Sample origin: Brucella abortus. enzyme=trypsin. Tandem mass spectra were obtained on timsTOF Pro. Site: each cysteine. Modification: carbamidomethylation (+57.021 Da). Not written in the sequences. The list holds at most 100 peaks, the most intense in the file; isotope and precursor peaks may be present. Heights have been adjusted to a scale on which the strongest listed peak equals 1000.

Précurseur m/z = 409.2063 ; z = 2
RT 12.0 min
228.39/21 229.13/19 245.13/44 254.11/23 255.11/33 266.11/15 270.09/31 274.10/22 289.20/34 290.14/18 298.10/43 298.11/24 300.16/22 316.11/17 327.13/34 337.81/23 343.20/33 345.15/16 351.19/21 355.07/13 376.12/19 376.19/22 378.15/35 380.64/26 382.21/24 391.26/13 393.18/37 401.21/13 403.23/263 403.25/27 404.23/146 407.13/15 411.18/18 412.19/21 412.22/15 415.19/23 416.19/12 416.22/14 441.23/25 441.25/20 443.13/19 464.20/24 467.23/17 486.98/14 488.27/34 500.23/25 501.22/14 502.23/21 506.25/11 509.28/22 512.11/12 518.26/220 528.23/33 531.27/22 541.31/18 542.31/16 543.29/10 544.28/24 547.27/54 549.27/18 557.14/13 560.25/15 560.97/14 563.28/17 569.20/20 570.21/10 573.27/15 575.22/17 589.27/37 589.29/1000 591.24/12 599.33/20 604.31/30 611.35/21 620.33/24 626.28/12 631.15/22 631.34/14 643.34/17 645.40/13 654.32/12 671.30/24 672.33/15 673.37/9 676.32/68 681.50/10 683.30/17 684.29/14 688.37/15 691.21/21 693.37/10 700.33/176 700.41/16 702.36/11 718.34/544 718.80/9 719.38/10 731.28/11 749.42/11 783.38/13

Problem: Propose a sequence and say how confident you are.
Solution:
* VEADIDR (99%)

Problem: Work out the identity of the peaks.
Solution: 589.29 is y5, 718.34 is y6, 403.23 is y3, 518.26 is y4, 700.33 is y6-H2O, 415.19 is b4, 300.16 is b3, 290.14 is y2, 316.11 is internal EAD, 501.22 is y4-NH3, 416.19 is b4 isotope